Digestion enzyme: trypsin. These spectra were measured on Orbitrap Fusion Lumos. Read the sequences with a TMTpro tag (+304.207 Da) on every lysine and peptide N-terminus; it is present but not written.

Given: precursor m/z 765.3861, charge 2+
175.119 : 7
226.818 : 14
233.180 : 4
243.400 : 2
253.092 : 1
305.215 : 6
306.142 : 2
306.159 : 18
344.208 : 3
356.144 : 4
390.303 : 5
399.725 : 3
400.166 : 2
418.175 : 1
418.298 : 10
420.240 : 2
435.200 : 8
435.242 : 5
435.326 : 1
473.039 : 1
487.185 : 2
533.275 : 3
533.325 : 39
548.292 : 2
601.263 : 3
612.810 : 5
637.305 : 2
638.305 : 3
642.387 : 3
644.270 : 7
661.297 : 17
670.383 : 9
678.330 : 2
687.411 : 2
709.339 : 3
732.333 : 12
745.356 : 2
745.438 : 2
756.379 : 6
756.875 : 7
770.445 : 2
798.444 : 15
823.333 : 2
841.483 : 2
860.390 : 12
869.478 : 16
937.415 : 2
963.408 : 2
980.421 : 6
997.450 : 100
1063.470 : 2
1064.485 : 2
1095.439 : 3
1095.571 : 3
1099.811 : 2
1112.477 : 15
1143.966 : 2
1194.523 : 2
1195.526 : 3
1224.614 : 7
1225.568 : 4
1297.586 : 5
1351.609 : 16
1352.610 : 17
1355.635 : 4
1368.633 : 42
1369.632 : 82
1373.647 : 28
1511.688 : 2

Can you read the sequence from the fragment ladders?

For precursor m/z 765.3861 and charge 2+: neutral mass 1528.758 Da.

In the y series, reading runs from the C-terminus and begins at water plus a proton (19.018):
y1 175.119: +156.101 = R
y2 306.159: +131.040 = M
y3 435.200: +129.041 = E
y5 661.297: +226.097 = a gap (could be E + P, in either order)
y6 732.333: +71.036 = A
y7 860.390: +128.057 = Q
y8 997.450: +137.060 = H
y9 1112.477: +115.027 = D
Mass difference, last y ion to MH+: 417.29 = L/I with the terminal +304.21

Starting from a proton (1.007), the b series reads from the N-terminus:
b1 418.298: +417.291 = L/I with the terminal +304.21
b2 533.325: +115.027 = D
b3 670.383: +137.058 = H
b4 798.444: +128.061 = Q
b5 869.478: +71.034 = A
b7 1095.571: +226.093 = a gap (could be E + P, in either order)
b8 1224.614: +129.043 = E
Remaining mass between the last b ion and MH+ - H2O: 287.14 = a gap (could be M + R, or T + W, in either order)

Reading, N- to C-terminus: LDHQA[226.093 Da]EMR (unresolved stretches are given as masses). L stands for leucine or isoleucine, which have the same mass.

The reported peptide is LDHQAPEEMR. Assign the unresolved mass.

226.093 = PE (calculated 226.095)
Its calculated mass is 1528.763 Da, and the precursor gives 1528.758.

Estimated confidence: high, 99%
Peak annotations: y1 at 175.119, y2 at 306.159, y3 at 435.200, y5 at 661.297, y6 at 732.333, y7 at 860.390, y8 at 997.450, y9 at 1112.477, b1 at 418.298, b2 at 533.325, b3 at 670.383, b4 at 798.444, b5 at 869.478, b5++ at 435.242, b7 at 1095.571, b7++ at 548.292, b8 at 1224.614, b8++ at 612.810, b9++ at 678.330, y3-NH3 at 418.175, y5-NH3 at 644.270, y8-NH3 at 980.421, a1 at 390.303, a3 at 642.387, a4 at 770.445, a5 at 841.483, precursor-H2O++ at 756.379, precursor-NH3++ at 756.875, internal-DH at 253.092, internal-PEE at 356.144, internal-PEEM at 487.185, tag ion at 305.215